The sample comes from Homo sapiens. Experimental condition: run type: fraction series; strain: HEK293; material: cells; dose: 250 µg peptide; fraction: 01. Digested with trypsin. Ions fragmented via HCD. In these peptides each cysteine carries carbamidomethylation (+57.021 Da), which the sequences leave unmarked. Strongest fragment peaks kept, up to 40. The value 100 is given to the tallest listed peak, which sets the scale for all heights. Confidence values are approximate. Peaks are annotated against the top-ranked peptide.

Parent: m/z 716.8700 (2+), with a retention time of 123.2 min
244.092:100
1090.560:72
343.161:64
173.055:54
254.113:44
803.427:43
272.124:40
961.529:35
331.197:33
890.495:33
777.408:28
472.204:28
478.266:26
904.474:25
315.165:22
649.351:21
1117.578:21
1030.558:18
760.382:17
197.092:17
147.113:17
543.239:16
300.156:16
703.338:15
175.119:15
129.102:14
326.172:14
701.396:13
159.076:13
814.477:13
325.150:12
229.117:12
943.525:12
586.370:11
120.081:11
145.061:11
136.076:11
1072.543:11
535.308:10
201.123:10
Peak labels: 147.113 = y(1), 535.308 = y(5), 649.351 = y(6), 777.408 = y(7), 890.495 = y(8), 961.529 = y(9), 173.055 = b(1), 244.092 = b(2), 343.161 = b(3), 472.204 = b(4), 543.239 = b(5), 129.102 = y(1)-H2O, 760.382 = y(7)-NH3, 943.525 = y(9)-H2O, 325.150 = b(3)-H2O, 145.061 = a(1), 315.165 = a(3), 201.123 = internal SI, 229.117 = internal VE, 300.156 = internal AVE
Proposed sequence: [+43.0058]-EAVEAIQNSTSIK
Chance of being right: 0.90
PTMs: carbamylation on the N-terminus
Molecular formula: C59H101N17O24
Calculated mass: 1431.7205 Da
Precursor error: +3.4 ppm
Backbone bonds with an ion: 9 of 12
Source protein: Cullin-4B (CUL4B, Q13620)
Protein positions: 222-234
Species: Homo sapiens
Order not fixed by the main ion series: S9-I12